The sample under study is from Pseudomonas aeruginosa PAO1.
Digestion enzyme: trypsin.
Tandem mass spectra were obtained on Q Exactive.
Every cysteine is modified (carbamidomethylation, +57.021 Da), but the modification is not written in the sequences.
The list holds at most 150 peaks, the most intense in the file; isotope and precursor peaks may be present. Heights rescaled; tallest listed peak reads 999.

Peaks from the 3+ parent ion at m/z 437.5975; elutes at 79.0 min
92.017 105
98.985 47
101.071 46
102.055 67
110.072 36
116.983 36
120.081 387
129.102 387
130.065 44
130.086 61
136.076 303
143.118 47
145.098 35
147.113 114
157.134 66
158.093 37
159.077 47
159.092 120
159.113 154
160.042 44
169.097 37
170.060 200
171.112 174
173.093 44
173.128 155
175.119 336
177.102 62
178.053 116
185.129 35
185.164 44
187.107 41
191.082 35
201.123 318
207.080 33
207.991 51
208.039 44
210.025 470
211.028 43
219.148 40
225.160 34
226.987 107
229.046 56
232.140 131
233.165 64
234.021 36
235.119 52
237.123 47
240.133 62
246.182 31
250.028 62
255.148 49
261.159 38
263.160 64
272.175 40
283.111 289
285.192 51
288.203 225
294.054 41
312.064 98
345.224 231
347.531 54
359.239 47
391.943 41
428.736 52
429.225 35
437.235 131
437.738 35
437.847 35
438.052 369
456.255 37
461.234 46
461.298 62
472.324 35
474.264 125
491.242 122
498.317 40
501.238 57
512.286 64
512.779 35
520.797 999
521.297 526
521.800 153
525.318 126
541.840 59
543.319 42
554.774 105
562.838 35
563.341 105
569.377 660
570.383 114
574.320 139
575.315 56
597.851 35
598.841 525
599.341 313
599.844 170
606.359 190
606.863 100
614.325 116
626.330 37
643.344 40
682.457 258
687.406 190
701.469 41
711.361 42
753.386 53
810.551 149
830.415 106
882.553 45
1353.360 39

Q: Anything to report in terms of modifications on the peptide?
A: No.

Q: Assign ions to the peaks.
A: immonium Q = 101.07 | y1-NH3 = 158.09 | a2 = 159.11 | b2-H2O = 169.10 | y1 = 175.12 | b2 = 187.11 | b3-H2O = 240.13 | y5++ = 285.19 | y2 = 288.20 | y3 = 359.24 | y8-NH3++ = 461.30 | y4 = 472.32 | y10++ = 562.84 | y5 = 569.38 | y5 isotope = 570.38 | y11-NH3++ = 597.85 | y11++ = 606.36 | y11++ isotope = 606.86 | y6 = 682.46 | y7 = 810.55

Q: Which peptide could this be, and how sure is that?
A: VSADQKLPLALR [0.99]

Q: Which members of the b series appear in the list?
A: b2.

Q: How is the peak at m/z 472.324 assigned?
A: m/z 472.324 is identified as y4, representing the last 4 residues (LALR), charge 1+.